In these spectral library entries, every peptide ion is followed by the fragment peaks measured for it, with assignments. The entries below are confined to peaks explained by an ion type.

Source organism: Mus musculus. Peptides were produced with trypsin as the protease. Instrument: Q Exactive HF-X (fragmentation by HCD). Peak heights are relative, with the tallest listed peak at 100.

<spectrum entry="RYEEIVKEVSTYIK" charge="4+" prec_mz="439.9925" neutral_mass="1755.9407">
<x>129.1024 130.0865 136.0757 147.1128 228.1711 237.1235 260.1969 265.1181 292.1768 320.1717 357.2136 421.2187 423.2606 449.2145 484.2751 515.2714 550.2607 578.2563 611.3375 663.3444 673.3300 691.3402 710.4026 762.4166 772.3970 790.4092 821.4437 839.4510 918.5068 967.5378</x>
<rel>100 26 44 46 12 15 33 13 11 36 13 10 27 47 7 12 19 72 11 5 4 28 4 11 5 45 6 13 6 5</rel>
<ion>"y1-H2O+" "y1-NH3+" "Y immonium" "y1+" "int VK" "int TY-CO" "y2+" "int TY" "a2+" "b2+" "int VKE" "a3+" "y3+" "b3+" "y8++" "b8-H2O++" "a4+" "b4+" "y5+" "a5+" "b5-H2O+" "b5+" "y6+" "a6+" "b6-H2O+" "b6+" "y7-H2O+" "y7+" "b7+" "y8+"</ion>
</spectrum>
Estimated confidence: 99%